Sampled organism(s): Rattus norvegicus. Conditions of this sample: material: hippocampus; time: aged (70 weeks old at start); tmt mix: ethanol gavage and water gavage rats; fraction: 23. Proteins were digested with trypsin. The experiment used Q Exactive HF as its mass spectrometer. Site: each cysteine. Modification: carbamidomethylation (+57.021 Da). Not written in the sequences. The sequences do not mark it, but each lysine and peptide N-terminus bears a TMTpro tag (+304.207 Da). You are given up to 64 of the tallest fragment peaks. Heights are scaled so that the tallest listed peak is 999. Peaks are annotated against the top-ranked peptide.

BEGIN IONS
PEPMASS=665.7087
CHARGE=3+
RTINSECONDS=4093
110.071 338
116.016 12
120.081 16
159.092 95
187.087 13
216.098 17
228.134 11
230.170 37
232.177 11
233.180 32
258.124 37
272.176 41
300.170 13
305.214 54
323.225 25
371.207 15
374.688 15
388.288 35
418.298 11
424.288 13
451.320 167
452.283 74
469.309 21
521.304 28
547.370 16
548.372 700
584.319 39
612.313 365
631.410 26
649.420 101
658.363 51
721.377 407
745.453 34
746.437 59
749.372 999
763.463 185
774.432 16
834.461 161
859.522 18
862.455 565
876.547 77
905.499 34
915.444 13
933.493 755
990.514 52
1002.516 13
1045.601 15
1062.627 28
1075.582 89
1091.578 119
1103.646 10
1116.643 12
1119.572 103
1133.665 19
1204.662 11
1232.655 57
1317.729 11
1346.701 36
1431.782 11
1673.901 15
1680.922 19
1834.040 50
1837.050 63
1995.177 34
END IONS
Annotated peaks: 451.32 = y1 +K; 548.37 = y2 +P; 649.42 = y3 +T; 763.46 = y4 +N; 876.55 = y5 +I; 1062.63 = y6 +W; 1133.67 = y7 +A; 452.28 = b1 +F; 612.31 = b2 +C; 749.37 = b3 +H; 862.46 = b4 +L; 933.49 = b5 +A; 1119.57 = b6 +W; 1232.66 = b7 +I; 1346.70 = b8 +N; 631.41 = y3-H2O; 745.45 = y4-H2O; 746.44 = y4-NH3; 859.52 = y5-NH3; 1045.60 = y6-NH3; 1116.64 = y7-NH3; 424.29 = a1; 584.32 = a2; 721.38 = a3; 834.46 = a4; 905.50 = a5; 1091.58 = a6; 1204.66 = a7; 216.10 = internal-NT; 228.13 = internal-IN; 258.12 = internal-AW; 272.18 = internal-WI-CO; 300.17 = internal-WI; 371.21 = internal-LAW; 110.07 = imm H; 120.08 = imm F; 159.09 = imm W; 305.21 = cleaved tag
Peptide: FCHLAWINTPK (prob. 0.99)
Molecular formula: C81[13C]14H145N19[15N]4O21S; Error: -0.7 ppm; Peptide ends: one end was not made by the enzyme; Order not shown by the fragments: none